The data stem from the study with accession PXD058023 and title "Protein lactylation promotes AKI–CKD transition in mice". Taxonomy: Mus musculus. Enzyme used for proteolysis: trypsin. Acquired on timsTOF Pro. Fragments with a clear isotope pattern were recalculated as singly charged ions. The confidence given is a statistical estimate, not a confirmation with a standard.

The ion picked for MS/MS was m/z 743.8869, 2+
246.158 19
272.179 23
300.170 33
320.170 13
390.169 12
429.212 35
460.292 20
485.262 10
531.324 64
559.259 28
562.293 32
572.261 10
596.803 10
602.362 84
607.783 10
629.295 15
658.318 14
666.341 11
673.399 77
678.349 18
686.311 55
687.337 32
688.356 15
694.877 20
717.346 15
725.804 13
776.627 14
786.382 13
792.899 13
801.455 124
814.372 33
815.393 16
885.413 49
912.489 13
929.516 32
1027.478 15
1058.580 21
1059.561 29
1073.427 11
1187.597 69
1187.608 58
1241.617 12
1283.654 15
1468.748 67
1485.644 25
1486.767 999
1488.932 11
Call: LWEEQQAAAK(+86.04)AR, 0.90
Modified residues: hydroxyisobutyrylation on K10; Elemental formula: C65H103N19O21; Intensity explained: 79%; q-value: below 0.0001
Peak labels: 246.158 y2; 272.179 a2; 300.170 b2; 429.212 b3; 460.292 y3; 531.324 y4; 602.362 y5; 658.318 a5; 673.399 y6; 678.349 y11-H2O++; 686.311 b5; 687.337 y11++; 786.382 a6; 801.455 y7; 814.372 b6; 885.413 b7; 912.489 y8-NH3; 929.516 y8; 1027.478 b9; 1187.597 y10; 1241.617 b10; 1486.767 prec